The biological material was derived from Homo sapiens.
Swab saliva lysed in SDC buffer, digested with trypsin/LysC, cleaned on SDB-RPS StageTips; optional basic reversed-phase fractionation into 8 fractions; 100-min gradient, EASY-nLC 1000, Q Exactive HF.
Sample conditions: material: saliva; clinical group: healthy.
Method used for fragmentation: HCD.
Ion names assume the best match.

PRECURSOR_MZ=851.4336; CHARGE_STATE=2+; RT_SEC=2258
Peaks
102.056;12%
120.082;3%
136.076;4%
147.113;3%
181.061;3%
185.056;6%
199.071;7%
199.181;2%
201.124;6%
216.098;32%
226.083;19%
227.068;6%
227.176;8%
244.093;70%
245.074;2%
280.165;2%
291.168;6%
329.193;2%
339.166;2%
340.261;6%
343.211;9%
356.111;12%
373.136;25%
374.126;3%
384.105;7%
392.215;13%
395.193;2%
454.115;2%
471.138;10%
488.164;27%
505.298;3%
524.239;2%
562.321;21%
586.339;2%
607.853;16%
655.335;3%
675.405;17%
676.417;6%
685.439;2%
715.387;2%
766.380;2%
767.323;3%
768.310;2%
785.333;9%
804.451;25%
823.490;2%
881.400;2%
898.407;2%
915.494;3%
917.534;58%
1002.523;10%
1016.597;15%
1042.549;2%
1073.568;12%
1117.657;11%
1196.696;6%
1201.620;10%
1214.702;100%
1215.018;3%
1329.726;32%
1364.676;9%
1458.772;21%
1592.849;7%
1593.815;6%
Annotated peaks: 102.056 (imm E), 147.113 (y(1)), 201.124 (int TV), 216.098 (a(2)), 226.083 (b(2)-H2O), 227.068 (b(2)-NH3), 244.093 (b(2)), 291.168 (y(3)), 356.111 (b(3)-NH3), 373.136 (b(3)), 392.215 (y(4)), 471.138 (b(4)-NH3), 488.164 (b(4)), 505.298 (y(5)), 562.321 (y(6)), 607.853 (y(12)^2), 675.405 (y(7)), 767.323 (b(7)-H2O), 768.310 (b(7)-NH3), 785.333 (b(7)), 804.451 (y(8)), 917.534 (y(9)), 1016.597 (y(10)), 1117.657 (y(11)), 1196.696 (y(12)-H2O), 1214.702 (y(12)), 1329.726 (y(13)), 1458.772 (y(14))
Proposed peptides:
* NEEDPTVLELGITGSK, confident, 99%
Mods: none | Formula: C72H120N18O29 | Calculated monoisotopic mass: 1700.8469 Da | Explained intensity: 78% | Protein: Serum paraoxonase/arylesterase 1 (PON1, P27169) | Protein positions: 91-106 | Species: Homo sapiens | Measured neutral mass: 1700.853 Da